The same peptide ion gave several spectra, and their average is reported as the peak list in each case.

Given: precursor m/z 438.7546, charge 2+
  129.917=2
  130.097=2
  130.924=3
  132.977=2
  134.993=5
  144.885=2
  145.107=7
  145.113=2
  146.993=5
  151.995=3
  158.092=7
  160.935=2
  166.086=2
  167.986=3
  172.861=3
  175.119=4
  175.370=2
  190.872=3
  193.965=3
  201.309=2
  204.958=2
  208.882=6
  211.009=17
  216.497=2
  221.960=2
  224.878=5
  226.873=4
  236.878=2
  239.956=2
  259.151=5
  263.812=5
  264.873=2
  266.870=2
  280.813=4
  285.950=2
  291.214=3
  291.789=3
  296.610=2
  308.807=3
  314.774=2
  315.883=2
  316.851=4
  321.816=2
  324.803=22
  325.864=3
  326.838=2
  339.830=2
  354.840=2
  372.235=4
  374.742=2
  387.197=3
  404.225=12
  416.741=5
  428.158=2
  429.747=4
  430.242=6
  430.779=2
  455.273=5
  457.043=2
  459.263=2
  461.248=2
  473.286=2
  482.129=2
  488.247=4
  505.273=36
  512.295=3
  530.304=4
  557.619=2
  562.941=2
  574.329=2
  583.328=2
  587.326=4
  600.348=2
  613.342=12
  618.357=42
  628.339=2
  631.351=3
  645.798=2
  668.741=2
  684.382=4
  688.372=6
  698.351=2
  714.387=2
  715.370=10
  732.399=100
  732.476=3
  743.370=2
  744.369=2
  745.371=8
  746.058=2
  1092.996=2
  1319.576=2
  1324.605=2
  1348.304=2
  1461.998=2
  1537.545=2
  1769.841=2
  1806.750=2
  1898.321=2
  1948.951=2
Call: [iTRAQ4plex]-NLTGTAR
Estimated probability: 99%
Modifications: an iTRAQ 4-plex tag on the N-terminus
Chemical formula: C33[13C]3H65N12[15N]O12
Backbone bonds with an ion: 6 of 6
Species: Plasmodium falciparum
Peaks accounted for: 618.36 = y6; 505.27 = y5; 613.34 = b5-H2O; 404.23 = y4; 145.11 = tag ion; 158.09 = y1-NH3; 430.24 = prec-NH3++; 259.15 = b1; 455.27 = b3-H2O; 530.30 = b4; 684.38 = b6-H2O; 488.25 = y5-NH3; 175.12 = y1; 372.24 = b2; 429.75 = prec-H2O++; 631.35 = b5; 387.20 = y4-NH3; 512.30 = b4-H2O; 600.35 = y6-H2O; 473.29 = b3

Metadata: Species of origin: Plasmodium falciparum. Fragmentation used: HCD.